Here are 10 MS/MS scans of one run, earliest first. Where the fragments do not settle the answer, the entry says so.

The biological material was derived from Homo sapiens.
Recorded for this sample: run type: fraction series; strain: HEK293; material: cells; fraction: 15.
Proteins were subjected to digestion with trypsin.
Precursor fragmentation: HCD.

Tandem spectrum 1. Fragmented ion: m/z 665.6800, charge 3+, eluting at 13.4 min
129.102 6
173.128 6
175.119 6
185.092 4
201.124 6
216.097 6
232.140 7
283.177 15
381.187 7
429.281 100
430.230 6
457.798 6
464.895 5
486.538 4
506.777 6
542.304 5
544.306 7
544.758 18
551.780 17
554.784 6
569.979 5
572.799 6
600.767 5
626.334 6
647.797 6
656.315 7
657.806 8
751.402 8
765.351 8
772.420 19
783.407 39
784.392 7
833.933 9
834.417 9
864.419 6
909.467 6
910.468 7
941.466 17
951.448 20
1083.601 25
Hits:
* LSQTPTHM[+15.9949]PTILDDPGKK: highly likely, 90%
Assignments: y4 (429.281) | y5 (544.306) | y7 (772.420) | y10 (1083.601) | y10(2+) (542.304) | y14(2+) (783.407) | y15(2+) (833.933) | y17(2+) (941.466) | b2 (201.124) | b4 (430.230) | y1-18 (129.102) | y14-64(2+) (751.402) | y17-64(2+) (909.467) | a2 (173.128) | int(SQ) (216.097) | int(PGK) (283.177)

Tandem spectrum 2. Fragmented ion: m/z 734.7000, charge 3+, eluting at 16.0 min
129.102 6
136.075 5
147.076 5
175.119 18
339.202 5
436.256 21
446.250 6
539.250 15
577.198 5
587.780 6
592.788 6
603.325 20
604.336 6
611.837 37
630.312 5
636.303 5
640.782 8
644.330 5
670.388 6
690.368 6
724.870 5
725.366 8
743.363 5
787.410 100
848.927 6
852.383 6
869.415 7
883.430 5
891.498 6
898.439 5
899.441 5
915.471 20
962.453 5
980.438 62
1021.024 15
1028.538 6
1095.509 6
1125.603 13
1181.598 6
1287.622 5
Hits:
* LQ[+0.9840]QQHSEQPPLQPSPVMTR: about even, 55%
* LQQQ[+0.9840]HSEQPPLQPSPVMTR: less likely, 20%
* LQQ[+0.9840]QHSEQPPLQPSPVMTR: less likely, 20%
Assignments (first sequence): y1 (175.119) | y5 (603.325) | y6 (690.368) | y7 (787.410) | y8 (915.471) | y9 (1028.538) | y10 (1125.603) | y11(2+) (611.837) | b5 (636.303) | b7 (852.383) | b8 (980.438) | b9(2+) (539.250) | b10(2+) (587.780) | b11 (1287.622) | b11(2+) (644.330) | b15(2+) (848.927) | b16(2+) (898.439) | int(PLQ) (339.202) | int(QPPL) (436.256)

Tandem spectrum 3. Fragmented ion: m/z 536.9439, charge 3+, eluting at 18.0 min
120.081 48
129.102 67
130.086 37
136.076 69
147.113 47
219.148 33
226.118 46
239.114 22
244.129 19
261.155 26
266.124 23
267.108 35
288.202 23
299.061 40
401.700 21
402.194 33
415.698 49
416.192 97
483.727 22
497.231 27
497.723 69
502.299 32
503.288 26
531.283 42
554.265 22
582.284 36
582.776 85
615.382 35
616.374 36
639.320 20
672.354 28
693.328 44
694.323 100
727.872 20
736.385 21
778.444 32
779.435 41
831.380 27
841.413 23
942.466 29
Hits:
* HQAQ[+0.9840]IDHYLGLANK: about even, 55%
* HQ[+0.9840]AQIDHYLGLANK: about even, 45%
Assignments (first sequence): y1 (147.113) | y2 (261.155) | y5 (502.299) | y6 (615.382) | y7 (778.444) | y12(2+) (672.354) | y13(2+) (736.385) | b2 (266.124) | b6 (694.323) | b7 (831.380) | b7(2+) (416.192) | b8(2+) (497.723) | b9(2+) (554.265) | b10(2+) (582.776) | b11(2+) (639.320) | y1-18 (129.102) | y1-17 (130.086) | y2-17 (244.129) | y13-17(2+) (727.872) | immonium Y (136.076)

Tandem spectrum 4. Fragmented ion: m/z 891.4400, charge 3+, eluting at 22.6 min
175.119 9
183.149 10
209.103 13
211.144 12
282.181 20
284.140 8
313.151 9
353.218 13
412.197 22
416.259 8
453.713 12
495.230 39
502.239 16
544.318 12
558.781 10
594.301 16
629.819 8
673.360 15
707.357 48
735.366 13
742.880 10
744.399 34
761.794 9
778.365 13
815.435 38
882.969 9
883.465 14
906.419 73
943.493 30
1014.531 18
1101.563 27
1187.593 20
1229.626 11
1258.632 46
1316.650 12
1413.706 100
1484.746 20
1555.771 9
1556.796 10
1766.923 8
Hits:
* AHSGAAPWQPLAAPSGASAQAAEQLQR with an M+1 precursor: highly likely, 90%
Assignments: y1 (175.119) | y3 (416.259) | y4 (544.318) | y5 (673.360) | y6 (744.399) | y7 (815.435) | y8 (943.493) | y9 (1014.531) | y10 (1101.563) | y12 (1229.626) | y13 (1316.650) | y14 (1413.706) | y14(2+) (707.357) | y15 (1484.746) | y15(2+) (742.880) | y16 (1555.771) | y18(2+) (883.465) | b2 (209.103) | b6 (495.230) | b8 (778.365) | b9 (906.419) | b9(2+) (453.713) | b10(2+) (502.239) | b11(2+) (558.781) | b12 (1187.593) | b12(2+) (594.301) | b13 (1258.632) | b13(2+) (629.819) | int(PL-28) (183.149) | int(PL) (211.144) | int(PLA) (282.181) | int(PW) (284.140) | int(APSG) (313.151) | int(PLAA) (353.218) | int(PWQ) (412.197)

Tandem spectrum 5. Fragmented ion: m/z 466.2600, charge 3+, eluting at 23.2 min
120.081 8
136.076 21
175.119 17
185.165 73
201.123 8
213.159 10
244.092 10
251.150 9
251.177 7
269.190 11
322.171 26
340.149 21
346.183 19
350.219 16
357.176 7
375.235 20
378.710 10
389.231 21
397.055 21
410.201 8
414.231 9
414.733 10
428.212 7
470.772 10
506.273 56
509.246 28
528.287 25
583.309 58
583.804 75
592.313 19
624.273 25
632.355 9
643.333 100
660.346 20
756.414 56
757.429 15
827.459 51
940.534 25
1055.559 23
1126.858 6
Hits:
* IVQDLALHMSLR with an M+1 precursor: more likely than not, 75%
* IVQ[+0.9840]DLALHMSLR: less likely, 15%
Assignments (first sequence): y1 (175.119) | y3 (375.235) | y4 (506.273) | y5 (643.333) | y5(2+) (322.171) | y6 (756.414) | y6(2+) (378.710) | y7 (827.459) | y7(2+) (414.231) | y8 (940.534) | y8(2+) (470.772) | y9 (1055.559) | y9(2+) (528.287) | y10(2+) (592.313) | b2 (213.159) | y10-18(2+) (583.309) | y10-17(2+) (583.804) | a2 (185.165) | int(SL) (201.123) | int(QD) (244.092) | int(LH) (251.150) | int(QDL) (357.176) | int(QDLA) (428.212) | y7(2+)+i (414.733)

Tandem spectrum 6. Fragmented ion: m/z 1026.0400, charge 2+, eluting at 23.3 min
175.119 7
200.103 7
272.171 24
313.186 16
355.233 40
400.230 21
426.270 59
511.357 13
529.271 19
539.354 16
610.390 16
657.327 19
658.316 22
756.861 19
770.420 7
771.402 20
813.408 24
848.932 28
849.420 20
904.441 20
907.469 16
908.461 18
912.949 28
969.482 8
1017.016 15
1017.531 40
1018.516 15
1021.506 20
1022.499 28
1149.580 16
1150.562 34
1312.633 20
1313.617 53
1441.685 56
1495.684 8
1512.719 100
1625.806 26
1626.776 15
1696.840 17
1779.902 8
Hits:
* LLQALAQYQN[+0.9840]HLQEQPR: about even, 45%
* LLQALAQYQNHLQ[+0.9840]EQPR: about even, 40%
* LLQALAQYQ[+0.9840]NHLQEQPR: less likely, 10%
Assignments (first sequence): y1 (175.119) | y2 (272.171) | y3 (400.230) | y4 (529.271) | y5 (657.327) | y6 (770.420) | y7 (907.469) | y8 (1022.499) | y9 (1150.562) | y10 (1313.617) | y11 (1441.685) | y12 (1512.719) | y12(2+) (756.861) | y13 (1625.806) | y13(2+) (813.408) | y14 (1696.840) | y14(2+) (848.932) | y15(2+) (912.949) | y16(2+) (969.482) | b3 (355.233) | b4 (426.270) | b5 (539.354) | b6 (610.390) | b15 (1779.902) | y12-17 (1495.684) | y15-17(2+) (904.441) | a5 (511.357) | parent-18(2+) (1017.016) | parent-17(2+) (1017.531) | int(QA) (200.103) | int(LQA) (313.186)

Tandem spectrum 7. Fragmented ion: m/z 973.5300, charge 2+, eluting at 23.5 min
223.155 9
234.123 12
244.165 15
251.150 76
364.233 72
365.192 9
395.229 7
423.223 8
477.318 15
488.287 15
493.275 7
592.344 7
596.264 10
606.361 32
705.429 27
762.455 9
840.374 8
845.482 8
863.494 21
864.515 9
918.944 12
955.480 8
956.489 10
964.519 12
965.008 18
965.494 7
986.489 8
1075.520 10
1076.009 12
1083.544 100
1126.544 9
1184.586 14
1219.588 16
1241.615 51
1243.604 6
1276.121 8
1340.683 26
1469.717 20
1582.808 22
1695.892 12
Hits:
* LHIIEVGTPPTGN[+0.9840]QPFPK: about even, 45%
* LHIIEVGTPPTGNQ[+0.9840]PFPK: about even, 40%
Assignments (first sequence): y2 (244.165) | y4 (488.287) | y9 (986.489) | y10 (1083.544) | y11 (1184.586) | y12 (1241.615) | y13 (1340.683) | y14 (1469.717) | y15 (1582.808) | y16 (1695.892) | b2 (251.150) | b3 (364.233) | b4 (477.318) | b5 (606.361) | b6 (705.429) | b7 (762.455) | b8 (863.494) | b8-18 (845.482) | a2 (223.155) | parent-18(2+) (964.519) | parent-17(2+) (965.008) | int(HIIE) (493.275) | int(PPTGN[+0.9840]Q) (596.264)

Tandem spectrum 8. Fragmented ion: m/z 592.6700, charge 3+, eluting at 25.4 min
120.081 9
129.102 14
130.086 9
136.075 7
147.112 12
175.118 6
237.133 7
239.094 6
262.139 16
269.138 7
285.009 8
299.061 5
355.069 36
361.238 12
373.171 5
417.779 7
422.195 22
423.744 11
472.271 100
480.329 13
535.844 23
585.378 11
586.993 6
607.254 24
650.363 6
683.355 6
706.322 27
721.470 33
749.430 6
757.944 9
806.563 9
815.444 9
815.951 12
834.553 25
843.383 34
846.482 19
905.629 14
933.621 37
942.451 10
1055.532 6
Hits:
* RPLILQLVHVSQ[+0.9840]EDK: almost certain, 99%
Assignments: y1 (147.112) | y2 (262.139) | y5 (607.254) | y6 (706.322) | y7 (843.383) | y7(2+) (422.195) | y8 (942.451) | y9 (1055.532) | b4 (480.329) | b6 (721.470) | b6(2+) (361.238) | b7 (834.553) | b7(2+) (417.779) | b8 (933.621) | b9(2+) (535.844) | b10(2+) (585.378) | b13(2+) (757.944) | b14(2+) (815.444) | y1-18 (129.102) | y1-17 (130.086) | y3-18 (373.171) | b2-17 (237.133) | b3-18(2+) (175.118) | b13-17(2+) (749.430) | a7 (806.563) | a8 (905.629) | parent-17(3+) (586.993) | b14(2+)+i (815.951)

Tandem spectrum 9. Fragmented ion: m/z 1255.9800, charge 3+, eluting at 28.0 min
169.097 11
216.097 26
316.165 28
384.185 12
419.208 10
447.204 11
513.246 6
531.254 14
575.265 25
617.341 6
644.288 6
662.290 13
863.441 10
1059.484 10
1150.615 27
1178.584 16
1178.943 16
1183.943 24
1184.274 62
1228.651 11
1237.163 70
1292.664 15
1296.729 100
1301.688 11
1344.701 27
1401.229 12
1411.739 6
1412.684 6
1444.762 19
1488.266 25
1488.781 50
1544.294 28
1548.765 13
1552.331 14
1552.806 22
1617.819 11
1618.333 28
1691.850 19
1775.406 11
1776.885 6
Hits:
* SQPAFMQSSLSQPSVVLSGTAIHNFPTVQHQELAK with an M+1 precursor: highly likely, 90%
Assignments: y10 (1150.615) | y12 (1411.739) | y13 (1548.765) | y23(2+) (1237.163) | y25(2+) (1344.701) | y26(2+) (1401.229) | y27(2+) (1444.762) | y28(2+) (1488.266) | y29(2+) (1552.331) | y30(2+) (1617.819) | y33(2+) (1775.406) | y33(3+) (1183.943) | b2 (216.097) | b4 (384.185) | b5 (531.254) | b6 (662.290) | y23-17(2+) (1228.651) | y24-17(2+) (1292.664) | b5-18 (513.246) | b6-18 (644.288) | b10-18 (1059.484) | int(PA) (169.097) | int(PAF) (316.165) | int(PAFM) (447.204) | int(PAFMQ) (575.265) | y33(3+)+i (1184.274) | y30(2+)+i (1618.333)

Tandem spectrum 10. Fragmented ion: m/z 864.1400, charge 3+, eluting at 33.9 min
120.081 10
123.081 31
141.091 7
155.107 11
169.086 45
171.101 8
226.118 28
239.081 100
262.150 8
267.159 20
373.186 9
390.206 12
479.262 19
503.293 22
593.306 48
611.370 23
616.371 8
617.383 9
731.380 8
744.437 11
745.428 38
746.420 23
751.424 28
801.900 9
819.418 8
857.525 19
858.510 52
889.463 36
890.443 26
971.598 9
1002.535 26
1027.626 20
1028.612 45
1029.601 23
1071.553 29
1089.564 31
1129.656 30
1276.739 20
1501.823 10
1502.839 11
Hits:
* DIIHNPQALSPQFTGILQ[+0.9840]LLQSR: almost certain, 99%
Assignments: y2 (262.150) | y3 (390.206) | y4 (503.293) | y5 (616.371) | y6 (745.428) | y7 (858.510) | y8 (971.598) | y9 (1028.612) | y10 (1129.656) | y11 (1276.739) | y13 (1501.823) | y13(2+) (751.424) | b4 (479.262) | b5 (593.306) | b8 (889.463) | b9 (1002.535) | b10 (1089.564) | b13(2+) (731.380) | y3-17 (373.186) | b10-18 (1071.553) | b15-17(2+) (801.900) | int(PQ) (226.118) | immonium F (120.081) | y13+i (1502.839)